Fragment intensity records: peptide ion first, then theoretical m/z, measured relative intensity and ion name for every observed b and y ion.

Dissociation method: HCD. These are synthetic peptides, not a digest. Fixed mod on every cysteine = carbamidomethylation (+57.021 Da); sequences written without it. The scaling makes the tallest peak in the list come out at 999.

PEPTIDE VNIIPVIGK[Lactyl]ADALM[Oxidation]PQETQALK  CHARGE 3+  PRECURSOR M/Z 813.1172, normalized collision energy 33
130.602 4 y2++
147.113 71 y1+
214.119 999 b2+
230.150 13 y4++
260.197 42 y2+
327.203 767 b3+
331.234 53 y3+
440.287 108 b4+
457.751 138 y8++
459.293 32 y4+
531.268 26 y9++
560.340 86 y5+
636.408 37 b6+
689.383 64 y6+
749.492 20 b7+
817.441 35 y7+
901.472 7 y16++
914.494 757 y8+
999.532 46 y18++
1006.630 11 b9+
1061.530 134 y9+
1174.614 54 y10+
1245.651 43 y11+
1263.731 24 b12+
1360.678 58 y12+
1431.715 64 y13+
1631.831 11 y14+
1688.852 46 y15+
1801.936 14 y16+

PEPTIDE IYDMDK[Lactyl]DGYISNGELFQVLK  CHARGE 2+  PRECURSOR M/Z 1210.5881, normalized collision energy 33
147.113 822 y1+
260.197 668 y2+
277.155 274 b2+
359.265 362 y3+
392.182 999 b3+
487.324 463 y4+
634.392 494 y5+
747.476 299 y6+
1047.583 153 y9+
1134.615 335 y10+
1247.699 245 y11+

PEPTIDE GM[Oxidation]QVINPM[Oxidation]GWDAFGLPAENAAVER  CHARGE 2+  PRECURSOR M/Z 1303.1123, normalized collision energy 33
175.119 685 y1+
205.064 145 b2+
333.123 551 b3+
403.230 95 y3+
432.191 519 b4+
474.267 129 y4+
659.347 102 y6+
956.480 999 y9+
1126.585 455 y11+
1273.654 177 y12+
1344.691 202 y13+
1459.718 108 y14+
1702.818 124 y16+

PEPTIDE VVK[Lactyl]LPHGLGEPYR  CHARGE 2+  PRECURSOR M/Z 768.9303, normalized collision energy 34
175.119 72 y1+
199.144 42 b2+
399.260 462 b3+
435.235 121 y3+
464.735 143 y8++
512.344 15 b4+
513.262 96 y9++
569.804 34 y10++
621.299 50 y5+
669.862 30 y11++
719.396 29 y12++
734.383 36 y6+
791.405 195 y7+
803.477 14 b7+
928.464 71 y8+
1025.516 999 y9+
1102.625 24 b10+
1138.600 170 y10+
1338.716 91 y11+

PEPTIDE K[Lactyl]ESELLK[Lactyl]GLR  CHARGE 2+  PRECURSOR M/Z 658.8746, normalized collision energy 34
175.119 163 y1+
288.203 59 y2+
330.166 234 b2+
345.224 178 y3+
417.198 81 b3+
545.341 168 y4+
546.241 39 b4+
658.425 239 y5+
659.325 333 b5+
771.509 209 y6+
772.409 12 b6+
900.551 135 y7+
987.583 999 y8+
1116.626 278 y9+

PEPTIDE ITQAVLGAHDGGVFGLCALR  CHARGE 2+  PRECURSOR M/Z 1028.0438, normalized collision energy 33
175.119 327 y1+
215.139 67 b2+
343.198 168 b3+
414.235 551 b4+
513.303 261 b5+
651.325 140 y12++
686.843 70 y13++
689.376 113 y6+
715.354 170 y14++
754.446 63 b8+
771.896 245 y15++
821.430 86 y16++
836.445 254 y7+
856.949 87 y17++
1006.532 90 b10+
1049.556 796 y10+
1164.583 424 y11+
1219.643 79 b13+
1301.642 590 y12+
1372.679 251 y13+
1429.700 999 y14+
1542.785 740 y15+
1641.853 138 y16+
1712.890 111 y17+

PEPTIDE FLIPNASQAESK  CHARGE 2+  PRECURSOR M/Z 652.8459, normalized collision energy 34
147.113 38 y1+
234.145 80 y2+
261.160 689 b2+
363.187 17 y3+
374.244 12 b3+
434.225 57 y4+
466.228 291 y9++
522.770 32 y10++
562.283 41 y5+
649.315 108 y6+
720.352 144 y7+
743.409 5 b7+
834.395 160 y8+
871.467 5 b8+
931.448 999 y9+
1044.532 83 y10+
1157.616 5 y11+

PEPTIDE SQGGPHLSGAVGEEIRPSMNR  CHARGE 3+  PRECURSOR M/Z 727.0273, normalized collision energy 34
175.119 168 y1+
216.098 125 b2+
273.119 31 b3+
289.162 8 y2+
302.647 9 y5++
330.141 28 b4+
380.698 15 y6++
420.202 7 y3+
437.240 289 y7++
501.761 104 y8++
564.253 125 b6+
589.283 28 b13++
594.793 47 y10++
604.287 211 y5+
644.327 39 y11++
677.337 136 b7+
679.846 39 y12++
708.357 209 y13++
710.347 53 b15++
751.873 999 y14++
764.369 45 b8+
788.397 43 b16++
808.415 624 y15++
821.390 15 b9+
873.472 16 y7+
876.944 181 y16++
880.440 10 b18++
892.427 71 b10+
925.471 154 y17++
945.960 19 b19++
953.981 77 y18++
982.492 352 y19++
991.496 49 b11+
1002.981 41 b20++
1177.560 40 b13+
1306.602 65 b14+

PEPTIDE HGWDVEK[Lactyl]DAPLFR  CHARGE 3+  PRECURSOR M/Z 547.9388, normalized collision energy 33
175.119 303 y1+
195.088 147 b2+
266.666 224 y4++
298.135 27 b5++
302.184 18 y5++
322.187 130 y2+
381.167 112 b3+
435.271 145 y3+
459.756 19 y7++
496.194 449 b4+
532.324 999 y4+
595.262 410 b5+
603.361 595 y5+
718.388 665 y6+
724.305 393 b6+
918.504 193 y7+
924.421 28 b7+
1039.448 154 b8+
1047.547 39 y8+
1110.485 38 b9+

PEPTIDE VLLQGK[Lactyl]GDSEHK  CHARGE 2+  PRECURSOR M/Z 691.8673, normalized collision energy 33
147.113 152 y1+
213.160 797 b2+
284.172 146 y2+
326.244 126 b3+
454.302 125 b4+
500.246 231 y4+
585.791 133 y10++
672.295 296 y6+
872.411 180 y7+
929.432 999 y8+
1057.491 198 y9+
1170.575 433 y10+

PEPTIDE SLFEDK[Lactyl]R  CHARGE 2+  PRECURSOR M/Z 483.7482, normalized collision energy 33
175.119 245 y1+
201.123 174 b2+
348.192 13 b3+
375.235 544 y2+
383.690 117 y5++
490.262 239 y3+
592.261 6 b5+
619.305 343 y4+
766.373 999 y5+
879.457 7 y6+